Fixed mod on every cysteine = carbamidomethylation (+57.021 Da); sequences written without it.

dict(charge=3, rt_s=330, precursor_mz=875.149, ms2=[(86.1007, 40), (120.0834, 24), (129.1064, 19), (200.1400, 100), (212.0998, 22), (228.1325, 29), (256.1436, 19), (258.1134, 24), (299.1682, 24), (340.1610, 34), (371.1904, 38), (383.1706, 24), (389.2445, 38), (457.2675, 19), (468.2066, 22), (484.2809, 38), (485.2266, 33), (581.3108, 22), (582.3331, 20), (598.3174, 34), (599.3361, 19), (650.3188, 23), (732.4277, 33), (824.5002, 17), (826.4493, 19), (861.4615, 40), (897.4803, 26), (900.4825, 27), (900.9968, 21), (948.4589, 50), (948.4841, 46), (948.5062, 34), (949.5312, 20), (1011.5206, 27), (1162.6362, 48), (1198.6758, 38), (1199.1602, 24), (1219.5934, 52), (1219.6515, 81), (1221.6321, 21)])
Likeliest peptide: NIAN[+0.9840]AILIKPNQIGTISETLETIR (fairly high, 95%)
Matched intensity: 55% | Backbone bonds with an ion: 12 of 23 | Organism: Helicobacter pylori | Residues the ladder does not order: N1-I2, N4-A5, K9-N11, Q12-I13, T15-I16, T19-E21, T22-R24
Fragment annotation: 200.1400 is a2, 1219.6515 is y11, 1162.6362 is y10, 861.4615 is y7, 389.2445 is y3, 1198.6758 is y22^2, 371.1904 is internal-IAN[+0.9840]A, 340.1610 is internal-PNQ, 598.3174 is b6, 948.5062 is y8, 485.2266 is b5, 732.4277 is y6, 228.1325 is b2, 900.4825 is y16^2, 299.1682 is b3, 212.0998 is internal-PN, 468.2066 is b5-17, 582.3331 is b11^2, 824.5002 is b8

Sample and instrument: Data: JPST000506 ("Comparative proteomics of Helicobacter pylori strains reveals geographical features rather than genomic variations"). Sample details: organism: Helicobacter pylori. For digestion, trypsin was used.